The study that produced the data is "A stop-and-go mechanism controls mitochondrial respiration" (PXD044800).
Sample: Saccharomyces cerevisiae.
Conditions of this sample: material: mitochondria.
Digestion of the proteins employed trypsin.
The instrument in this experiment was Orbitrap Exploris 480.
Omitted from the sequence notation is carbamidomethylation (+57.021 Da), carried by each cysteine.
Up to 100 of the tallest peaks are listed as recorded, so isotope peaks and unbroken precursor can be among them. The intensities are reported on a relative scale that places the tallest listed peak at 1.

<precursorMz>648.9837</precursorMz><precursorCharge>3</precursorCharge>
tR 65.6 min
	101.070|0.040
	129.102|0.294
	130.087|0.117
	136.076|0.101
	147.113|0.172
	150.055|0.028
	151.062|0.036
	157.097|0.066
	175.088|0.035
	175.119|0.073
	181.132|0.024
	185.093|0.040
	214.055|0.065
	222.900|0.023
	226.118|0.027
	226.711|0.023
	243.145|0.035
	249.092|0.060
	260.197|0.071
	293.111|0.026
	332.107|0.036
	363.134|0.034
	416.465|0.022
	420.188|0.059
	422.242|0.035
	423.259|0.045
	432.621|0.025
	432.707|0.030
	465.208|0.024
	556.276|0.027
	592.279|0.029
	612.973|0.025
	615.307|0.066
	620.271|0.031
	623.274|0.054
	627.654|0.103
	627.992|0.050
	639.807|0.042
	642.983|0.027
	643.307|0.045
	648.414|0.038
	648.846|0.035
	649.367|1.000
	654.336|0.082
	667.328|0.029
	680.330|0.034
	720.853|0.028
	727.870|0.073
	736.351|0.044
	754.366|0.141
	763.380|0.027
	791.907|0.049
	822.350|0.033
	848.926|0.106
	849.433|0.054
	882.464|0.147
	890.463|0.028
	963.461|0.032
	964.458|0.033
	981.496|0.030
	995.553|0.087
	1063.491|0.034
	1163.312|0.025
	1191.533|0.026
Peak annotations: y1 (147.113), y2 (260.197), y3 (423.259), y5 (667.328), y6 (754.366), y7 (882.464), y8 (995.553), y11++ (727.870), y12++ (791.907), y13++ (848.926), y14+++ (615.307), b2 (249.092), b3 (363.134), b5 (620.271), b6 (822.350), b8 (1063.491), b10++ (639.807), y1-H2O (129.102), y1-NH3 (130.087), y6-H2O (736.351), y10-H2O++ (654.336), b2-CH4SO (185.093), b5-CH4SO (556.276), a5 (592.279), parent-CH4SO+++ (627.654), parent-H2O+++ (642.983), parent-NH3+++ (643.307), internal NK (243.145), internal EY (293.111), internal SDE (332.107), imm Q (101.070), imm Y (136.076), parent-CH4SO+++ isotope (627.992), y13++ isotope (849.433)
Assignment: TM[Oxidation]NKEW[Oxidation]QLKSDEYLK [fairly confident, 90%]
Modifications: oxidation on M2 and oxidation on W6
Elemental formula: C85H133N21O29S
Bonds covered: 13 of 14
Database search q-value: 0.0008
Protein: Cytochrome c oxidase subunit 5A, mitochondrial (COX5A, P00424)
Protein's organism: Saccharomyces cerevisiae
Measured neutral mass: 1943.929 Da
Residues the ladder does not order: D11-E12